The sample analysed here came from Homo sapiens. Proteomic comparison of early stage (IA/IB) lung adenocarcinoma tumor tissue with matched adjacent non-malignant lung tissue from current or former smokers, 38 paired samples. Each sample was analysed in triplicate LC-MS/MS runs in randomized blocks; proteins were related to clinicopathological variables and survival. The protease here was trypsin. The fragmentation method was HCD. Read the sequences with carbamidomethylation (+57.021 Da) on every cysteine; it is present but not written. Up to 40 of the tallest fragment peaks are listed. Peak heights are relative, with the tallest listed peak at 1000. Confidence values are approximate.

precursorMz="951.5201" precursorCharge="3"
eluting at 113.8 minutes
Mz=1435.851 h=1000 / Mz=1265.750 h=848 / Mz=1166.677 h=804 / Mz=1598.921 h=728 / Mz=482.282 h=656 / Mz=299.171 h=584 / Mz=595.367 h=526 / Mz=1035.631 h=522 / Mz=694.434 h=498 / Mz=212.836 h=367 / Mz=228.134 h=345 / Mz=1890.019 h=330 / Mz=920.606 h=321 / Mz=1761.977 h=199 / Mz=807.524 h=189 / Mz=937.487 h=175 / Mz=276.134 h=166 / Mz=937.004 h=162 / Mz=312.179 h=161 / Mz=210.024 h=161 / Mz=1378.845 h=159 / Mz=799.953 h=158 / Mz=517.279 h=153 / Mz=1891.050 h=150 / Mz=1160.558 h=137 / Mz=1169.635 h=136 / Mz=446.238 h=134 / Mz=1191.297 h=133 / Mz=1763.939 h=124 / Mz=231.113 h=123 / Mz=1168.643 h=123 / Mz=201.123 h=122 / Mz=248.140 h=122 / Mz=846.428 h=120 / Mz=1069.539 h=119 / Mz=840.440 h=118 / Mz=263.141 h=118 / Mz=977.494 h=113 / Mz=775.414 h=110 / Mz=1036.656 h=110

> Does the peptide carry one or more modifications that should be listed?
No reportable modification.

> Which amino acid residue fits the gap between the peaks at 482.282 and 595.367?
The gap equals 113.085 and corresponds to leucine or isoleucine (L/I), which has a residue mass of 113.084.

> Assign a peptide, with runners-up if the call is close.
GLQFASFIVQYYGLVMDLLVLGLHR, probability 99%

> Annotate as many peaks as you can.
internal VQ 228.134; internal QF-CO 248.140; internal QF 276.134; b3 299.171; y2 312.179; b4 446.238; y4 482.282; b5 517.279; y5 595.367; y6 694.434; y14^2 799.953; y7 807.524; y8 920.606; y16-NH3^2 937.004; y9 1035.631; y10 1166.677; y20^2 1168.643; y11 1265.750; y12 1378.845; y13 1435.851; y14 1598.921; y15 1761.977; y16 1890.019

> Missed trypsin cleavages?
No missed sites.